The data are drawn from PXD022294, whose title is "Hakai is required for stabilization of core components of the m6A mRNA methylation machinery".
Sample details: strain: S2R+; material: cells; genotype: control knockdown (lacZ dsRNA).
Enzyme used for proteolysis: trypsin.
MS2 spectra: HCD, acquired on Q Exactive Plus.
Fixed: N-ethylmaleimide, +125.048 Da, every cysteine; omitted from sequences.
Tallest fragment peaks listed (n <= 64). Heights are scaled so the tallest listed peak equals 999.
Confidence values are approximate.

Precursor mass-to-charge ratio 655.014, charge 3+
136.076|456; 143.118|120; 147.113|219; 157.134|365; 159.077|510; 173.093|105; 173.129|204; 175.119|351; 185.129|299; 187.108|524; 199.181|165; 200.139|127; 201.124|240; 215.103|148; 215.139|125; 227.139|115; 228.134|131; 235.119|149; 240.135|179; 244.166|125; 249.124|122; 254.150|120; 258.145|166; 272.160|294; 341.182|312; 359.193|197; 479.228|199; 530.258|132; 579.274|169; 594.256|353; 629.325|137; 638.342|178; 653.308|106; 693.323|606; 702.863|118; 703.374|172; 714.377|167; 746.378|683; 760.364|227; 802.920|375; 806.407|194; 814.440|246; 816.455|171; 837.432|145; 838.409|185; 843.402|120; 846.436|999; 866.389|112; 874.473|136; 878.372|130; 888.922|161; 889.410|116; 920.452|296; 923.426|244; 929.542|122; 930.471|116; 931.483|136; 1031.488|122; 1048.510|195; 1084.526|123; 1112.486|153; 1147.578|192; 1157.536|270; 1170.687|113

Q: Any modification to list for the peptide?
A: Yes, this peptide has oxidation on M15.

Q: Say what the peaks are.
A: {"147.113": "y1+", "479.228": "y4+", "594.256": "y5+", "693.323": "y6+", "806.407": "y7+", "920.452": "y8+", "1048.510": "y9+", "1147.578": "y10+", "638.342": "y11++", "702.863": "y12++", "746.378": "y13++", "802.920": "y14++", "846.436": "y15++", "931.483": "y17++", "159.077": "b2+", "272.160": "b3+", "359.193": "b4+", "200.139": "y2-H2O+", "201.124": "y2-NH3+", "530.258": "y5-CH4SO+", "629.325": "y6-CH4SO+", "1031.488": "y9-NH3+", "714.377": "y13-CH4SO++", "814.440": "y15-CH4SO++", "837.432": "y15-H2O++", "254.150": "b3-H2O+", "341.182": "b4-H2O+", "244.166": "a3+", "187.108": "VD-CO internal", "215.103": "VD internal", "228.134": "VQ internal", "240.135": "EK-H2O internal", "258.145": "EK internal"}

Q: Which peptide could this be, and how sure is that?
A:
1. TGLSLSEKVQNLVDM[+15.9949]NAK, probability 0.90

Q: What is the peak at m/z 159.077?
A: It is b2+ at m/z 159.077: the first 2 residues (TG), charge 1+.

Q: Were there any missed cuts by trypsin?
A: missed=1; after K8.

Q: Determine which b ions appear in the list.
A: b2, b3 and b4.